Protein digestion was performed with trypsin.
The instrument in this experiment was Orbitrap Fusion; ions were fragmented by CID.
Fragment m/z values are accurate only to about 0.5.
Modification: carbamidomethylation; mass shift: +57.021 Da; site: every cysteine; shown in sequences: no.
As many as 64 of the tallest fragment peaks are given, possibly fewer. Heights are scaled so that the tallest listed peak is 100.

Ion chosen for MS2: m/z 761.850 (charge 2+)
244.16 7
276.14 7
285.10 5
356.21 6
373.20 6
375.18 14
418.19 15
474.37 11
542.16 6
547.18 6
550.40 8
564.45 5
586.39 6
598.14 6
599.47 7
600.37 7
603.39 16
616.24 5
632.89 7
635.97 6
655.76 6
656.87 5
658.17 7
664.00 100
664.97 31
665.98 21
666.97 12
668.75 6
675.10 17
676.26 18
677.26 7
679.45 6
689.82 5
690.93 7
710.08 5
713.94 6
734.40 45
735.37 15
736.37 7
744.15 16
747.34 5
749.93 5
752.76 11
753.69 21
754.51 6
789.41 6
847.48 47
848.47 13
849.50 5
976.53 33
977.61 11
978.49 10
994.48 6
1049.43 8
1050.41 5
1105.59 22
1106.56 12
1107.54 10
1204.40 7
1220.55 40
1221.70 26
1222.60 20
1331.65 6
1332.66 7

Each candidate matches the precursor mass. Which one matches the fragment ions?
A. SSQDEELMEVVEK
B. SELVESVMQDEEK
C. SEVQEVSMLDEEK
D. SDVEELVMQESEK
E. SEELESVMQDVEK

A = SSQDEELMEVVEK.

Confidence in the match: 99%
Fragment ions:
  276.14 y2
  285.10 b3-18
  375.18 y3
  418.19 b4
  474.37 y4
  547.18 b5
  586.39 y5-17
  603.39 y5
  658.17 b6-18
  675.10 y11^2
  676.26 b6
  677.26 b6+i
  734.40 y6
  735.37 y6+i
  752.76 prec-18^2
  753.69 prec-17^2
  789.41 b7
  847.48 y7
  848.47 y7+i
  976.53 y8
  977.61 y8+i
  1049.43 b9
  1050.41 b9+i
  1105.59 y9
  1106.56 y9+i
  1220.55 y10
  1221.70 y10+i
  1331.65 y11-17